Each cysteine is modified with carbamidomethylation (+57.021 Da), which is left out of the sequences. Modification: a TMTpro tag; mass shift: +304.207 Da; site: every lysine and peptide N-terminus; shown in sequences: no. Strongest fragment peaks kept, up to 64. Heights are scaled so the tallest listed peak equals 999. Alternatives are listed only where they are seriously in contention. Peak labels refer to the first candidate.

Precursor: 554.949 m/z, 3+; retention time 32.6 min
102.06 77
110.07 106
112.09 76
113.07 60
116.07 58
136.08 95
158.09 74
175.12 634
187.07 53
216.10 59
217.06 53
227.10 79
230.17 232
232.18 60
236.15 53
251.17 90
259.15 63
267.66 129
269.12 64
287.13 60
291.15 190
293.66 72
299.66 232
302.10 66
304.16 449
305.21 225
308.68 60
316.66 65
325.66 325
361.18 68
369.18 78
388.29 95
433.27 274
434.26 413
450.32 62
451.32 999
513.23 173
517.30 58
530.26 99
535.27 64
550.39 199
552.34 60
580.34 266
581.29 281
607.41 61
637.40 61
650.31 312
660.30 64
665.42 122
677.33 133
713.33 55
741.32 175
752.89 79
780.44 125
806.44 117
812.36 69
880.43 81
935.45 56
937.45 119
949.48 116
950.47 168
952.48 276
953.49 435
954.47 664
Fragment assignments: 451.32 y1 +K, 550.39 y2 +V, 665.42 y3 +D, 780.44 y4 +D, 434.26 b1 +E, 581.29 b2 +M(ox), 741.32 b3 +C, 812.36 b4 +A, 517.30 b2-CH4SO, 677.33 b3-CH4SO, 713.33 a3, 302.10 ADD internal, 102.06 immonium E, 305.21 whole tag
Possible sequences: {"EM(ox)CAADDVK": "high"}
PTMs: oxidation on M2
Molecular formula: C56[13C]14H117N13[15N]4O24S2
Calculated monoisotopic mass: 1661.8250 Da
Share of listed intensity explained: 29%
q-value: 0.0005
Measured neutral mass: 1661.825 Da
Order taken from the database: none

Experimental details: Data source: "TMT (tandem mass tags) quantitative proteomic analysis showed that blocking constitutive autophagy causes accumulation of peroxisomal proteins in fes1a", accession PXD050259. Organism of origin: Arabidopsis thaliana. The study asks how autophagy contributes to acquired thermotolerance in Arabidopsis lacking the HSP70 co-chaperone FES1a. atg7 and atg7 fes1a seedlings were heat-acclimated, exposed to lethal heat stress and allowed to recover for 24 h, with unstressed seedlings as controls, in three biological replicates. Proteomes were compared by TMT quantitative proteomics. Sample conditions: material: seedlings; medium: MS solid medium. Protease for the digest: trypsin. Recorded with HCD fragmentation (instrument: Q Exactive HF).